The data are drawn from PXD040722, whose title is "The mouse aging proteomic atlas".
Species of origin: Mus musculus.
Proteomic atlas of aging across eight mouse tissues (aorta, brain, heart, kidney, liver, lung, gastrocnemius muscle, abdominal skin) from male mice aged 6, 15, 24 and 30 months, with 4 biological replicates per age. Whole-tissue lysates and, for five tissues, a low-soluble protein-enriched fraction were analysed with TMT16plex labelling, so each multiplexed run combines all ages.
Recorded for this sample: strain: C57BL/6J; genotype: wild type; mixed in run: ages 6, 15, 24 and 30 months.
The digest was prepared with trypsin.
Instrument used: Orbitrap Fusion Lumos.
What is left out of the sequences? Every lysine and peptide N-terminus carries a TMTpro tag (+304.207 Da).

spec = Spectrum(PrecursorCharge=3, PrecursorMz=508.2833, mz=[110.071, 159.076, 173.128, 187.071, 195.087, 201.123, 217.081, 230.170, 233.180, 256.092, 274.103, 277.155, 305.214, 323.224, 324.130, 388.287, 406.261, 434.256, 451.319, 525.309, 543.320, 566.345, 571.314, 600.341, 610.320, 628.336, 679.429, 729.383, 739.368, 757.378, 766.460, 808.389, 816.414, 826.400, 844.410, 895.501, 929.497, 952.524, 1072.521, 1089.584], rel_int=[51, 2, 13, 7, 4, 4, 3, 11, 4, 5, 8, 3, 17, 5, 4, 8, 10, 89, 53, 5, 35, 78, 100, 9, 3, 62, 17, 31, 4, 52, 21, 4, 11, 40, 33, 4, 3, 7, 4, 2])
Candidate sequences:
1. EHGESLDK, probability 0.99
Chemical formula: C53[13C]14H109N13[15N]4O22
Calculated monoisotopic mass: 1521.8284 Da
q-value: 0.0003
Protein: Titin (Ttn, A2ASS6)
Location: 23686-23693
Species: Mus musculus
Precursor neutral mass: 1521.828 Da
Assignments:
| m/z | ion |
|---|---|
| 110.071 | immonium H |
| 159.076 | GE-CO internal |
| 173.128 | SL-CO internal |
| 187.071 | GE internal |
| 195.087 | HG internal |
| 201.123 | SL internal |
| 217.081 | ES internal |
| 256.092 | GES-H2O internal |
| 274.103 | GES internal |
| 277.155 | b2-H2O++ |
| 305.214 | whole tag |
| 324.130 | HGE internal |
| 406.261 | a1+ |
| 434.256 | b1+ |
| 451.319 | y1+ |
| 543.320 | a2+ |
| 566.345 | y2+ |
| 571.314 | b2+ |
| 600.341 | a3+ |
| 610.320 | b3-H2O+ |
| 628.336 | b3+ |
| 679.429 | y3+ |
| 729.383 | a4+ |
| 739.368 | b4-H2O+ |
| 757.378 | b4+ |
| 766.460 | y4+ |
| 816.414 | a5+ |
| 826.400 | b5-H2O+ |
| 844.410 | b5+ |
| 895.501 | y5+ |
| 952.524 | y6+ |
| 1072.521 | b7+ |
| 1089.584 | y7+ |